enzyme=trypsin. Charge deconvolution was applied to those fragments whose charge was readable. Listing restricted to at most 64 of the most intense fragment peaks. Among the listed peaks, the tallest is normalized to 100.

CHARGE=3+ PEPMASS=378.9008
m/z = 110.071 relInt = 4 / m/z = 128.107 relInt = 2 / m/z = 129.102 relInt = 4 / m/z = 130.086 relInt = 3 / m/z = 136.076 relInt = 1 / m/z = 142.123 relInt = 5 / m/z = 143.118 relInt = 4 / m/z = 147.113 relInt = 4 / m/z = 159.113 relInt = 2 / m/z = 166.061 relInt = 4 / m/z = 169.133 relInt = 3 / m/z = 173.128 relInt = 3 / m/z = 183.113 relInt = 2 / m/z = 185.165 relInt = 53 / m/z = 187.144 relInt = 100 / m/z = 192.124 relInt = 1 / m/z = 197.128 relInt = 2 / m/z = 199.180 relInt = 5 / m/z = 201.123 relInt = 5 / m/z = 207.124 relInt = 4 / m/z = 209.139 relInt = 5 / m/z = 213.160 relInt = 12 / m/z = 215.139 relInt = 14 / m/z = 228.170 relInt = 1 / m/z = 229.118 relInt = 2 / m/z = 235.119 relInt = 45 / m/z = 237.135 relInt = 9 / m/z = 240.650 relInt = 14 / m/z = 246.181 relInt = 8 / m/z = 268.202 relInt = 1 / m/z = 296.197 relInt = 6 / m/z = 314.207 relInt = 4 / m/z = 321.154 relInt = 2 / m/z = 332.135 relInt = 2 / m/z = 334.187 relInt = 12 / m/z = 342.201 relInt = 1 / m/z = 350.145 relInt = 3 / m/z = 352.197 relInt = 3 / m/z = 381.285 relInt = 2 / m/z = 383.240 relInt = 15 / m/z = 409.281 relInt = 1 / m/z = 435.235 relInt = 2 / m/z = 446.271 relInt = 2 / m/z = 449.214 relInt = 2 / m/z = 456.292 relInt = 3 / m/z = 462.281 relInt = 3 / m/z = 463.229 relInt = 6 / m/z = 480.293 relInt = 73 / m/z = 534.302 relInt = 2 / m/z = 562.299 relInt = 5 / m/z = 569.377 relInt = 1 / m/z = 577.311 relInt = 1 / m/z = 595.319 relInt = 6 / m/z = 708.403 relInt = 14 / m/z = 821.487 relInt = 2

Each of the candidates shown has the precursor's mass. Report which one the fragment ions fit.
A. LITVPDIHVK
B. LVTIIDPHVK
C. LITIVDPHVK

B, LVTIIDPHVK. Matches among the b and y ions: 5 for A, 11 for B and 7 for C.

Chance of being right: 0.99
Peak annotations: y1 at 147.113, y2 at 246.181, y3 at 383.240, y3++ at 192.124, y4 at 480.293, y4++ at 240.650, y5 at 595.319, y6 at 708.403, y7 at 821.487, b2 at 213.160, b3 at 314.207, y1-H2O at 129.102, y1-NH3 at 130.086, y2-H2O at 228.170, y4-H2O at 462.281, y5-H2O at 577.311, b3-H2O at 296.197, b4-H2O at 409.281, a2 at 185.165, internal VT-CO at 173.128, internal VT-H2O at 183.113, internal TI-CO at 187.144, internal TI-H2O at 197.128, internal VT at 201.123, internal PH-CO at 207.124, internal HV-CO at 209.139, internal TI at 215.139, internal ID at 229.118, internal PH at 235.119, internal HV at 237.135, internal PHV at 334.187, internal IID at 342.201, internal DPH at 350.145, internal DPHV at 449.214, internal IDPH at 463.229, imm(H) at 110.071